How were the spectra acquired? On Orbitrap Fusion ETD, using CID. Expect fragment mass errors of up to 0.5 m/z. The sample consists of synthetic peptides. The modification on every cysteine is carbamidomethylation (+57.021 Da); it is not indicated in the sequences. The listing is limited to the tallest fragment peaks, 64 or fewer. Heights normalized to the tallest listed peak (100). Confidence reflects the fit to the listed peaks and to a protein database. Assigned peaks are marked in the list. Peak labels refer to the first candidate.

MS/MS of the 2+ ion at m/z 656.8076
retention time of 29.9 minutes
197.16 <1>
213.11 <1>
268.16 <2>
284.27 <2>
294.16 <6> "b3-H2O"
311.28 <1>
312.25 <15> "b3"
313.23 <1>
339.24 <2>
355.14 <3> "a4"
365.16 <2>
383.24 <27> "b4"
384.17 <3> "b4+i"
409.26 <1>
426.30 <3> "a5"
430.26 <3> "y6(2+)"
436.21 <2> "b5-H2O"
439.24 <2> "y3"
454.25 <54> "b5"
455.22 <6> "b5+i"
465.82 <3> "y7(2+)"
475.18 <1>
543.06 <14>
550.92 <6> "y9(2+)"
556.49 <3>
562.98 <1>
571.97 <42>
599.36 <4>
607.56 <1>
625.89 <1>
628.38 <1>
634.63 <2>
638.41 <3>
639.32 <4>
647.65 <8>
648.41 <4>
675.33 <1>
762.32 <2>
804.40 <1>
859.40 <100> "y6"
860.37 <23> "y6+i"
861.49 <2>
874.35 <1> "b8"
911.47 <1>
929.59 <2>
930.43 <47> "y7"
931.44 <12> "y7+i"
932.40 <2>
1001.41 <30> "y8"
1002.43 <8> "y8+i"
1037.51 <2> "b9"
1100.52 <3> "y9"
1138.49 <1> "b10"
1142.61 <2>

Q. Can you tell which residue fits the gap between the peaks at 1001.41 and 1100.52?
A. The gap is 99.11, which matches valine (V), residue mass 99.07.

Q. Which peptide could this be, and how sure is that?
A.
1. DPVAAPYCYTR (high, 99%)

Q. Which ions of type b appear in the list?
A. b3, b4, b5, b8, b9 and b10.

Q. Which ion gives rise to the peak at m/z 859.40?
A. Assignment for m/z 859.40: y6, i.e. the last 6 residues (PYCYTR), charge 1+.

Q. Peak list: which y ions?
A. y3, y6, y7, y8 and y9.

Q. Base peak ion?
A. m/z 859.40 corresponds to y6, i.e. the last 6 residues (PYCYTR), charge 1+.